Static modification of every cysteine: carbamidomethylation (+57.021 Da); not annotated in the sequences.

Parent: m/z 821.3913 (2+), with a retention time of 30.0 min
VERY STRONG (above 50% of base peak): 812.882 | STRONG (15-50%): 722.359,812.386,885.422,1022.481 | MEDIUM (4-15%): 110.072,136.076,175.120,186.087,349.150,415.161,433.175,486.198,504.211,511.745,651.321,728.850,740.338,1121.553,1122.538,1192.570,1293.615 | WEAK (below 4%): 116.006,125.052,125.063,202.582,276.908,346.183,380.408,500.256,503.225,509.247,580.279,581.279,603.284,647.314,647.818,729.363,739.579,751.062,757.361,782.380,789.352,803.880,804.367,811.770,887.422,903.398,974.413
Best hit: QGYTAVHYAAAYGNR
Estimated confidence: firm
Chemical formula: C73H104N22O22 | Mass error: -0.9 ppm | Backbone bonds with an ion: 11 of 14 | Precursor neutral mass: 1640.768 Da
Peak labels:
m/z 110.072: imm H
m/z 136.076: imm Y
m/z 175.120: y1
m/z 186.087: b2
m/z 346.183: y3
m/z 349.150: b3
m/z 433.175: b4-NH3
m/z 503.225: b5-H2O
m/z 504.211: b5-NH3
m/z 509.247: y4
m/z 511.745: y9++
m/z 580.279: y5
m/z 603.284: b6-NH3
m/z 647.314: y12++
m/z 647.818: y12++ isotope
m/z 651.321: y6
m/z 722.359: y7
m/z 728.850: y13++
m/z 729.363: a7
m/z 740.338: b7-NH3
m/z 757.361: b7
m/z 812.386: precursor-H2O++
m/z 812.882: precursor-NH3++
m/z 885.422: y8
m/z 903.398: b8-NH3
m/z 1022.481: y9
m/z 1121.553: y10

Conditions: Sampled organism(s): Homo sapiens. Sample conditions: strain: HEK293T; medium: DMEM with 10% fetal calf serum and 2 mM glutamine; method: Q Exactive, HCD, label-free. Proteins were proteolysed with trypsin. The spectra were recorded with HCD fragmentation.